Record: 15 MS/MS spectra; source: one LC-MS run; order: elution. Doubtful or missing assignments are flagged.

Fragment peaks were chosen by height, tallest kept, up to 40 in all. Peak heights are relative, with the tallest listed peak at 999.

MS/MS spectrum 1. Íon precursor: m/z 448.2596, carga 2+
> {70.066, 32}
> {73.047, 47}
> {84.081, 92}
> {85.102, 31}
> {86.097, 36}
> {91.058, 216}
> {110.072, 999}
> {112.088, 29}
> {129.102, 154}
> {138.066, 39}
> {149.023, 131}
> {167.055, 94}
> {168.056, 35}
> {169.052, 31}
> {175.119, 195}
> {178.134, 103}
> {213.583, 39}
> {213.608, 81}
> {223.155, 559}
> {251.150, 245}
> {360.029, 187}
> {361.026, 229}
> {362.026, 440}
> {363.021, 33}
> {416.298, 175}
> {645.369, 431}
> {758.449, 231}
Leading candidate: HINDKLR
Assignment confidence: favoured
Precursor neutral mass: 894.505 Da
Fragment annotation: 175.119 -> y1 | 416.298 -> y3 | 645.369 -> y5 | 758.449 -> y6 | 251.150 -> b2 | 223.155 -> a2 | 84.081 -> Imm-K-NH3 | 86.097 -> Imm-L/I | 110.072 -> Imm-H | 112.088 -> Imm-R-NH3

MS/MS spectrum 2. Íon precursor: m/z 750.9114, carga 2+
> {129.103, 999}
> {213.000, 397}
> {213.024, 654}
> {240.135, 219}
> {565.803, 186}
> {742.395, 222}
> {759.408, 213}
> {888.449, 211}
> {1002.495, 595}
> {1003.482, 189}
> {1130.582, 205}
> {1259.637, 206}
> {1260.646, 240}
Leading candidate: LKEKNEQALQGSR
Assignment confidence: probable
Mods: none; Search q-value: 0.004; Protein's organism: Dreissena polymorpha; Precursor neutral mass: 1499.808 Da
Fragment annotation: 759.408 -> y7 | 888.449 -> y8 | 1002.495 -> y9 | 1130.582 -> y10 | 565.803 -> y10²⁺ | 1259.637 -> y11 | 742.395 -> b6 | 1260.646 -> y11 13C

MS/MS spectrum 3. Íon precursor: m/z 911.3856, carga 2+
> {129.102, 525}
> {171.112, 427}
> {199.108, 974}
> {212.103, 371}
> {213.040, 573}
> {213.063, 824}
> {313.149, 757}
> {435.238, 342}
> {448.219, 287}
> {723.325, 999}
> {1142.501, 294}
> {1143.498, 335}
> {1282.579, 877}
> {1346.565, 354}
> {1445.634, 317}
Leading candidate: TPNYGM[Oxidation]YQQC[Carbamidomethyl]QC[Carbamidomethyl]KK
Assignment confidence: probable
Mods: oxidation on M6, carbamidomethylation on C10 and carbamidomethylation on C12; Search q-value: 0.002; Protein's organism: Dreissena polymorpha; Precursor neutral mass: 1820.757 Da
Fragment annotation: 435.238 -> y3 | 723.325 -> y5 | 1142.501 -> y8 | 1346.565 -> y10 | 199.108 -> b2 | 313.149 -> b3 | 129.102 -> y1-H2O | 1445.634 -> y11-CH4SO | 171.112 -> a2 | 212.103 -> PN internal | 1143.498 -> y8 13C

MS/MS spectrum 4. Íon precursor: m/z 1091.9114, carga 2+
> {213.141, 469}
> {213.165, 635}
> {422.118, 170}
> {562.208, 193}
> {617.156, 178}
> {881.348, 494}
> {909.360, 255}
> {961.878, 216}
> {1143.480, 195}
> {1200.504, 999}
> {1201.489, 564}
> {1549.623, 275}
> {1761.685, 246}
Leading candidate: C[Carbamidomethyl]TC[Carbamidomethyl]PDGYEGPHC[Carbamidomethyl]QQASC[Carbamidomethyl]R
Assignment confidence: probable
Mods: carbamidomethylation on C1, carbamidomethylation on C3, carbamidomethylation on C12 and carbamidomethylation on C17; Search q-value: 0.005; Precursor neutral mass: 2181.808 Da
Fragment annotation: 909.360 -> y7 | 1143.480 -> y9 | 1200.504 -> y10 | 1549.623 -> y13 | 1761.685 -> y15 | 881.348 -> y15²⁺ | 422.118 -> b3

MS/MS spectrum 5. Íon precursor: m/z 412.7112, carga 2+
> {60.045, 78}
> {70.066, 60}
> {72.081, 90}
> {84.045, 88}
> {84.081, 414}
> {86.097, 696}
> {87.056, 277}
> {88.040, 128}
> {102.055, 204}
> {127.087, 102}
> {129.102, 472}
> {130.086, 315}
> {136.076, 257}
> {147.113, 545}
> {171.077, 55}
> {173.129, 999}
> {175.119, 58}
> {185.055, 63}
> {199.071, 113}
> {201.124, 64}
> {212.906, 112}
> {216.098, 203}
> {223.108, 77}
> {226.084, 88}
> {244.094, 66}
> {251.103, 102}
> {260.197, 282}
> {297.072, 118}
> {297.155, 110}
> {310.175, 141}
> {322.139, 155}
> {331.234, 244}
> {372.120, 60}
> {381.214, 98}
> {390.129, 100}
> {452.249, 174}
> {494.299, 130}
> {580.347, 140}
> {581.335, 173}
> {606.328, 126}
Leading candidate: NESYALK
Assignment confidence: probable
Mods: none; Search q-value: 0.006; Protein's organism: Dreissena polymorpha; Precursor neutral mass: 823.408 Da
Fragment annotation: 147.113 -> y1 | 260.197 -> y2 | 331.234 -> y3 | 494.299 -> y4 | 581.335 -> y5 | 244.094 -> b2 | 129.102 -> y1-H2O | 130.086 -> y1-NH3 | 226.084 -> b2-H2O | 87.056 -> a1 | 216.098 -> a2 | 223.108 -> SY-CO internal | 251.103 -> SY internal | 322.139 -> SYA internal | 60.045 -> Imm-S | 84.045 -> Imm-E-H2O | 84.081 -> Imm-K-NH3 | 86.097 -> Imm-L/I | 102.055 -> Imm-E | 136.076 -> Imm-Y

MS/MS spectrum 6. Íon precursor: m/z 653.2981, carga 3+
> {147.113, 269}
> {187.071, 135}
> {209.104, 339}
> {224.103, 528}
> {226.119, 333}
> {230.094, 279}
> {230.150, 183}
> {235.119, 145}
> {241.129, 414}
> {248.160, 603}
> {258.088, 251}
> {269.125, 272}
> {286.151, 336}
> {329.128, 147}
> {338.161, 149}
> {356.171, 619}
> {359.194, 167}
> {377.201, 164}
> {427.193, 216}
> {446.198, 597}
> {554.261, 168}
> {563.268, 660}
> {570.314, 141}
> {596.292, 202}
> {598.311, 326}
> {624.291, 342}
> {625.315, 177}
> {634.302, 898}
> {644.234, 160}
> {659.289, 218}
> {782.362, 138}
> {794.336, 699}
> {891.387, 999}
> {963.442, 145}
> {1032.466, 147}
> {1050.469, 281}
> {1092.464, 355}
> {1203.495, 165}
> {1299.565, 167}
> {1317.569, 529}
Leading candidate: not identified
Precursor neutral mass: 1956.872 Da

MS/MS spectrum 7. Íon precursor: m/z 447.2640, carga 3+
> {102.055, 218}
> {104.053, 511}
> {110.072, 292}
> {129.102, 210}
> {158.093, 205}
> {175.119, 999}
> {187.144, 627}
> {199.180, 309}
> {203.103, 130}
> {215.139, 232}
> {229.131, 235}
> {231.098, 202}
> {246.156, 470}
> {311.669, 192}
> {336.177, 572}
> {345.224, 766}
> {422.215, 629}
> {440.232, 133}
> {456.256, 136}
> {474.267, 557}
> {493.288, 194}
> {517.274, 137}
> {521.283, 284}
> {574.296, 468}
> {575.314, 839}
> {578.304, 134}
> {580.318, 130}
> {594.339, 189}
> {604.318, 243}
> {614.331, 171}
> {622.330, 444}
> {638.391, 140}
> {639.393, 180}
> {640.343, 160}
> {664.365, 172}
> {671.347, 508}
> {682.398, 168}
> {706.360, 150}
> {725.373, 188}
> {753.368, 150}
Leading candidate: no reliable match
Precursor neutral mass: 1338.770 Da

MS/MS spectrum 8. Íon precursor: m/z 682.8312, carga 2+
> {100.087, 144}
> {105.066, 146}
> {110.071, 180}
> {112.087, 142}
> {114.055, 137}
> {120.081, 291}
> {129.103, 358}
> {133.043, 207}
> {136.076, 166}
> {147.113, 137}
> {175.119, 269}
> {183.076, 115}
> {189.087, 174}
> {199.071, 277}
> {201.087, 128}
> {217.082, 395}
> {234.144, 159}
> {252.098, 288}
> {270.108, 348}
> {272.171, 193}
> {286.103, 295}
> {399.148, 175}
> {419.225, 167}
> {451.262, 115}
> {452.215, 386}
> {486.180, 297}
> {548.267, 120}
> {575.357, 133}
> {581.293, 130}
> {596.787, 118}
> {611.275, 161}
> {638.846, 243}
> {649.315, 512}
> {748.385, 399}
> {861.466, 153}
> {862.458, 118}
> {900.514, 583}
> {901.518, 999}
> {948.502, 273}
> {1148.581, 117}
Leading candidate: [Acetyl]-ASSESLVTENASK
Assignment confidence: secure
Mods: acetylation on the N-terminus; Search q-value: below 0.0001; Protein's organism: Dreissena polymorpha; Precursor neutral mass: 1363.648 Da
Fragment annotation: 147.113 -> y1 | 234.144 -> y2 | 419.225 -> y4 | 548.267 -> y5 | 649.315 -> y6 | 748.385 -> y7 | 861.466 -> y8 | 948.502 -> y9 | 114.055 -> b1 | 201.087 -> b2 | 129.103 -> y1-H2O | 183.076 -> b2-H2O | 270.108 -> b3-H2O | 399.148 -> b4-H2O | 486.180 -> b5-H2O

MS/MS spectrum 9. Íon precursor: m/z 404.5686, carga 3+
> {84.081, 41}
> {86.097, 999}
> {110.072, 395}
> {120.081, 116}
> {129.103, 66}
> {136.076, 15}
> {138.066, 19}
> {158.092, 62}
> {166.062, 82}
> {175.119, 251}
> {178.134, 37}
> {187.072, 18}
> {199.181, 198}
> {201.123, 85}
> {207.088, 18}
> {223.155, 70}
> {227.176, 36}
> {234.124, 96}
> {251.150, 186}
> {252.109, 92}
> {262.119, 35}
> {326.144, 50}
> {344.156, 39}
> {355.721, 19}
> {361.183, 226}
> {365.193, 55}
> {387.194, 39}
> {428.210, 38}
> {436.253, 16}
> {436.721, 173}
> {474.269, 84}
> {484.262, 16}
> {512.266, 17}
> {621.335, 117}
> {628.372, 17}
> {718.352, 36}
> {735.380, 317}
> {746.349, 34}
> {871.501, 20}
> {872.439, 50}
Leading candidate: LLLHNFIGER
Assignment confidence: secure
Mods: none; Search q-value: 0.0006; Protein's organism: Dreissena polymorpha; Precursor neutral mass: 1210.684 Da
Fragment annotation: 175.119 -> y1 | 361.183 -> y3 | 474.269 -> y4 | 621.335 -> y5 | 735.380 -> y6 | 872.439 -> y7 | 436.721 -> y7²⁺ | 227.176 -> b2 | 158.092 -> y1-NH3 | 344.156 -> y3-NH3 | 718.352 -> y6-NH3 | 428.210 -> y7-NH3²⁺ | 484.262 -> y8-H2O²⁺ | 199.181 -> a2 | 187.072 -> GE internal | 223.155 -> LH-CO internal | 234.124 -> NF-CO internal | 251.150 -> LH internal | 252.109 -> HN internal | 262.119 -> NF internal | 365.193 -> LHN internal | 512.266 -> LHNF internal | 86.097 -> Imm-L/I | 110.072 -> Imm-H | 120.081 -> Imm-F

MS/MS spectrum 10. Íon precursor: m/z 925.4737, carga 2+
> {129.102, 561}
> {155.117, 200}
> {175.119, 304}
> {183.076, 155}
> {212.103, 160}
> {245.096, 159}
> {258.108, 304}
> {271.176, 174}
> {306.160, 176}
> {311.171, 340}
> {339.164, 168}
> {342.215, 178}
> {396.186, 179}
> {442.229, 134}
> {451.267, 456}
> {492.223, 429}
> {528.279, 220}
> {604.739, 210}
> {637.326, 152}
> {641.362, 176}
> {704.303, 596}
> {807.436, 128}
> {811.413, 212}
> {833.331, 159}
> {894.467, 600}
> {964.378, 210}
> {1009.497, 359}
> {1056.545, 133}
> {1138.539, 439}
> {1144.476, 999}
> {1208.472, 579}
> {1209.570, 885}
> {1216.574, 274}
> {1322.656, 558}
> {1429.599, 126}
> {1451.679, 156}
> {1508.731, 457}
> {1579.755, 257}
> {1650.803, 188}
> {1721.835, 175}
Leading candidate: KAAAGELAEDSGLADLYR
Assignment confidence: probable
Mods: none; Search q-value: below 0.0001; Protein's organism: Dreissena polymorpha; Precursor neutral mass: 1848.933 Da
Fragment annotation: 175.119 -> y1 | 451.267 -> y3 | 637.326 -> y5 | 807.436 -> y7 | 894.467 -> y8 | 1009.497 -> y9 | 1138.539 -> y10 | 1209.570 -> y11 | 1322.656 -> y12 | 1508.731 -> y14 | 1579.755 -> y15 | 1650.803 -> y16 | 1721.835 -> y17 | 271.176 -> b3 | 342.215 -> b4 | 528.279 -> b6 | 641.362 -> b7 | 258.108 -> AGE internal

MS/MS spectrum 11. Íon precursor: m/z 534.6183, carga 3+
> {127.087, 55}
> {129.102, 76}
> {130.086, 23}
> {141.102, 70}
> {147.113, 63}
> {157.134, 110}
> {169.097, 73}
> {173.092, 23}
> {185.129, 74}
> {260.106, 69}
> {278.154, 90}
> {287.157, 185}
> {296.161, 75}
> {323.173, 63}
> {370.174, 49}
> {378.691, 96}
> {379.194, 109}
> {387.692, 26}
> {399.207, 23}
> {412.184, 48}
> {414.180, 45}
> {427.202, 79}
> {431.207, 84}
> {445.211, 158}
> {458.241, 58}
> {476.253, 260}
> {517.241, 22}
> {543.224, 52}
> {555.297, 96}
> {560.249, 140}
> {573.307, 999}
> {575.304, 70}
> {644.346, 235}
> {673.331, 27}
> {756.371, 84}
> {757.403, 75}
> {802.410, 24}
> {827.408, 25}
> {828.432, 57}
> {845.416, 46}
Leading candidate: unidentified
Precursor neutral mass: 1600.833 Da

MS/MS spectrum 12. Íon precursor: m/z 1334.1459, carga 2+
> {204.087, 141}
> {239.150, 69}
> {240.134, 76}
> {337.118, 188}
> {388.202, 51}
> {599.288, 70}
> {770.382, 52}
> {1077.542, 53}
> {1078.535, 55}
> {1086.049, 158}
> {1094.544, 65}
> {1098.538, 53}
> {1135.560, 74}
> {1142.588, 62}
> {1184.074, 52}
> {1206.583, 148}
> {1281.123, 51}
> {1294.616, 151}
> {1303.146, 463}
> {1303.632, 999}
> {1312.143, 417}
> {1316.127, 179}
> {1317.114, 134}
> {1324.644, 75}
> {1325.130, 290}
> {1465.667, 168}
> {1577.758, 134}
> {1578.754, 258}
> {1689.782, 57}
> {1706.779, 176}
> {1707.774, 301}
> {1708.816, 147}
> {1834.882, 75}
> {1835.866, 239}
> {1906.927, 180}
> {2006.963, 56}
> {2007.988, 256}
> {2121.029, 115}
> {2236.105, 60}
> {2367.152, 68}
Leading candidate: unidentified
Precursor neutral mass: 2666.277 Da

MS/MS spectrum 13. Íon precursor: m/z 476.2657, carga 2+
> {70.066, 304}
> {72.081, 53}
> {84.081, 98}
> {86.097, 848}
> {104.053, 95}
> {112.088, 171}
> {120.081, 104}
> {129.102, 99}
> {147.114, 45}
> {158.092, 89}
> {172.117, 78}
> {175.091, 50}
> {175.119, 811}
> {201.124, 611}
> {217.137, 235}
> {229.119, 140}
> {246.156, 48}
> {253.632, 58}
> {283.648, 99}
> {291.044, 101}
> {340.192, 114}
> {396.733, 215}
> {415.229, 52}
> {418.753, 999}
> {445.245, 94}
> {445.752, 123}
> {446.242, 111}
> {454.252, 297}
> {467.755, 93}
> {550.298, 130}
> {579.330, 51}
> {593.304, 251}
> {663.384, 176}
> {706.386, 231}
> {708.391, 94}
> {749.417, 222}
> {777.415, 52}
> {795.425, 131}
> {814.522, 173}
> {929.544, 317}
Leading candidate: no reliable match
Precursor neutral mass: 950.517 Da

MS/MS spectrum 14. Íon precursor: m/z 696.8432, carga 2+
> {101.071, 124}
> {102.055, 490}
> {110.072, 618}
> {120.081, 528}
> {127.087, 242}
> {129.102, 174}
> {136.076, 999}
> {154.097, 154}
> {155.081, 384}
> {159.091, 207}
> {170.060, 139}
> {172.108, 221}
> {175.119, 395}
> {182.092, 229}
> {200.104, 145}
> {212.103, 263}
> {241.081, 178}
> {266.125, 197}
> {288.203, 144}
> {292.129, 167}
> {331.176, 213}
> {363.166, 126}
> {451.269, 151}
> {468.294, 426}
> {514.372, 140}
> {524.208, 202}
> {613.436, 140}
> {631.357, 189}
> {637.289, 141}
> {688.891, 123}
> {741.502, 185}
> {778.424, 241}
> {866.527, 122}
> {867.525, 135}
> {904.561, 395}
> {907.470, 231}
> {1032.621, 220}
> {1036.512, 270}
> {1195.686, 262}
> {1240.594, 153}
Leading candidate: not identified
Precursor neutral mass: 1391.672 Da

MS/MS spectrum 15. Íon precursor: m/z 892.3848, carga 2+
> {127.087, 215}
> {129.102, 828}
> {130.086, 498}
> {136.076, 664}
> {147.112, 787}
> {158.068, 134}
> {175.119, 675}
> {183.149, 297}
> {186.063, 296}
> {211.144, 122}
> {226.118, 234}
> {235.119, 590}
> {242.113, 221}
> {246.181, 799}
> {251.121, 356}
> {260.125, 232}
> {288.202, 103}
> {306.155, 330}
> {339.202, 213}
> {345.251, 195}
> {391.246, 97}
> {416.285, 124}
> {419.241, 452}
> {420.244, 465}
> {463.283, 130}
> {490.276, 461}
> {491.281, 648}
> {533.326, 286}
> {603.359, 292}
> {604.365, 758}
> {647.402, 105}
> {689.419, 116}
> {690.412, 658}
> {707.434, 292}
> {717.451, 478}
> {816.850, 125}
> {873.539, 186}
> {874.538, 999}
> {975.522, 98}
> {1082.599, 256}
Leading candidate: no peptide assigned
Precursor neutral mass: 1782.755 Da

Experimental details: Sample from Dreissena polymorpha. The study looks for immune proteins of the zebra mussel Dreissena polymorpha by exposing pooled hemolymph ex vivo for 4 h to the protozoan Cryptosporidium parvum or to RNA poly I:C (a virus mimic), against unexposed controls. Hemocytes and plasma were analysed separately by label-free shotgun proteomics, with five replicates per condition and compartment. Peptides were generated by digestion with trypsin. The mass spectrometer was Q Exactive HF.